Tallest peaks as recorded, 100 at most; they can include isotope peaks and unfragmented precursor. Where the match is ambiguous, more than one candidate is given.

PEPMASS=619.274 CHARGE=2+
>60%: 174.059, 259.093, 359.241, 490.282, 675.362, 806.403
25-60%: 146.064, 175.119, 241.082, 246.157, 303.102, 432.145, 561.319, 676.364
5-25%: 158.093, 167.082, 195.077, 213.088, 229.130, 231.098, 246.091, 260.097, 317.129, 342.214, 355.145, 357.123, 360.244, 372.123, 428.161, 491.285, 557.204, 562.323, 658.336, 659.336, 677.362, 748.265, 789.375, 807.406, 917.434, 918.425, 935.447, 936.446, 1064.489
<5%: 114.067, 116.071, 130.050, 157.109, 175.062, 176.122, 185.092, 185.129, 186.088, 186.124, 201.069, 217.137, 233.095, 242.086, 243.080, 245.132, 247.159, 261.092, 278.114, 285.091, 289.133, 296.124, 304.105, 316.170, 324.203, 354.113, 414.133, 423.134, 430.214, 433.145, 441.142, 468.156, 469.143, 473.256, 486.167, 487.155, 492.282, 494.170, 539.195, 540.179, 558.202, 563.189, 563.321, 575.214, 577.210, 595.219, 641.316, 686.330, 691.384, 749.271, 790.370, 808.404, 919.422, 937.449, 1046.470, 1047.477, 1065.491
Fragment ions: a1 (146.064), y1-H2O (157.109), y1-NH3 (158.093), b1 (174.059), b1 isotope (175.062), y1 (175.119), y1 isotope (176.122), int LA (185.129), int NA (186.088), int ML-CO (217.137), y2-NH3 (229.130), int EE-CO (231.098), int EM-CO (233.095), int EE-H2O (241.082), int EE-H2O isotope (242.086), int EM-H2O (243.080), int ML (245.132), int MN (246.091), y2 (246.157), y2 isotope (247.159), int EE (259.093), int EE isotope (260.097), int EM (261.092), b2-H2O (285.091), b2 (303.102), b2 isotope (304.105), int AML (316.170), int MNA (317.129), y3-NH3 (342.214), y3 (359.241), y3 isotope (360.244), b3-H2O (414.133), int NAML (430.214), b3 (432.145), b3 isotope (433.145), y4-NH3 (473.256), y4 (490.282), y4 isotope (491.285), y5 (561.319), y5 isotope (562.323), b4 (563.189), y5 2nd isotope (563.321), y6-NH3 (658.336), y6-NH3 isotope (659.336), y6 (675.362), y6 isotope (676.364), y6 2nd isotope (677.362), b6 (748.265), b6 isotope (749.271), y7-NH3 (789.375), y7 (806.403), y7 isotope (807.406), y7 2nd isotope (808.404), y8-H2O (917.434), y8-NH3 (918.425), y8-NH3 isotope (919.422), y8 (935.447), y8 isotope (936.446), y8 2nd isotope (937.449), y9-H2O (1046.470), y9-H2O isotope (1047.477), y9 (1064.489), y9 isotope (1065.491)
Peptide call: (+42.01)-MEEMNAMLAR, 99%
PTMs: acetylation on the N-terminus
Elemental formula: C49H84N14O17S3
Intensity explained: 88%
Source protein: Vasodilator-stimulated phosphoprotein (VASP, P50552)
Measured neutral mass: 1236.533 Da

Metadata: The origin of the sample is Homo sapiens. How were the ions fragmented? By HCD.